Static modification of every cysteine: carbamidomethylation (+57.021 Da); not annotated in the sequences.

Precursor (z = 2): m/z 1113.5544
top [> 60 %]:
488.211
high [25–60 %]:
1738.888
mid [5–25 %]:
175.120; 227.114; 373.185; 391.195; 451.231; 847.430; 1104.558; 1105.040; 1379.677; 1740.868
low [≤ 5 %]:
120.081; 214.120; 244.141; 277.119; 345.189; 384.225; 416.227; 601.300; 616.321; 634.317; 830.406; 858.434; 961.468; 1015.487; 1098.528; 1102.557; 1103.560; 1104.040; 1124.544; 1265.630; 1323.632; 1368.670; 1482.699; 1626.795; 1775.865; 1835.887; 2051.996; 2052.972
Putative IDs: {"SREN[+0.9840]LSAVMLYNPGLEFER": "99%"}
Calculated monoisotopic mass: 2225.0787 Da
Mass error: +7.0 ppm
Bond coverage: 10 of 18
Source protein: Kinesin-like protein KIF16B (KIF16B, Q96L93)
Taxon: Homo sapiens
Measured neutral mass: 2225.094 Da
Order not shown by the fragments: S1-R2, S6-V8, M9-L10, P13-E16, F17-E18
Assigned peaks: imm(F) at 120.081, y1 at 175.120, b2-NH3 at 227.114, b2 at 244.141, internal-EF at 277.119, a3 at 345.189, b3 at 373.185, y3 at 451.231, b4 at 488.211, b5 at 601.300, y7-NH3 at 830.406, y7 at 847.430, b8 at 858.434, y8 at 961.468, b10 at 1102.557, precursor-H2O^2 at 1104.558, precursor-NH3^2 at 1105.040, y9 at 1124.544, b11 at 1265.630, y11 at 1368.670, b12 at 1379.677, y15 at 1738.888, b16 at 1775.865, y16-H2O at 1835.887, b18 at 2051.996

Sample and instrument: Organism: Homo sapiens. Proteins were proteolysed with trypsin. The fragments were produced by HCD.